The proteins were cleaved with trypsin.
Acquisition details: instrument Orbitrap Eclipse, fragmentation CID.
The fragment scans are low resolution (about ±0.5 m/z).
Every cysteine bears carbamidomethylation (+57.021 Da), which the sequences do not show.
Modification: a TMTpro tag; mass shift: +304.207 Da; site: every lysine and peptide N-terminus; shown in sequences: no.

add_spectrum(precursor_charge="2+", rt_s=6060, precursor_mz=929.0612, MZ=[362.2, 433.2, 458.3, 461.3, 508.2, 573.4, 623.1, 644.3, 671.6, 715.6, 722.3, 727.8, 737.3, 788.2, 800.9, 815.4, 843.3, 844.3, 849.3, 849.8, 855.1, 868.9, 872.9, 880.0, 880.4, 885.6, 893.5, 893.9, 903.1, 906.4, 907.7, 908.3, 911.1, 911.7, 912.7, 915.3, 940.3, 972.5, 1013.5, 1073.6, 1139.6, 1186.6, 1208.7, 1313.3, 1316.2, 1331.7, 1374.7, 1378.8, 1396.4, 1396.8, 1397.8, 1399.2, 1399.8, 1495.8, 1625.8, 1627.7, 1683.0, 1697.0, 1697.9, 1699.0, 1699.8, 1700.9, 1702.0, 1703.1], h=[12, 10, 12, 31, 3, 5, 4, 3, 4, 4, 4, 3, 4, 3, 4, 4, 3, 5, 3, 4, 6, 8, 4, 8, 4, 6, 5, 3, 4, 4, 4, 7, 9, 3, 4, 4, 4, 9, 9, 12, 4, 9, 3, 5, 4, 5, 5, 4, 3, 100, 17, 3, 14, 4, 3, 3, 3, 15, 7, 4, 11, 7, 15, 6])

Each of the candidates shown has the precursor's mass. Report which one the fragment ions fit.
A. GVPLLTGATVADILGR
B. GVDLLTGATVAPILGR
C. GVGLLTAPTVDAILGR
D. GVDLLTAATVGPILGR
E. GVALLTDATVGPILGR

Selected: A, GVPLLTGATVADILGR. Matches (b and y ions) = 18 for A, 9 for B, 11 for C, 9 for D and 8 for E.

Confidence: near certain
Peak labels:
mz,ion
362.2,b1
433.2,a2
458.3,y4
461.3,b2
573.4,y5
644.3,y6
885.6,b6
972.5,y10
1013.5,b8
1073.6,y11
1186.6,y12
1378.8,y14-18
1396.8,y14
1397.8,y14+i
1399.8,b12
1495.8,y15
1683.0,b15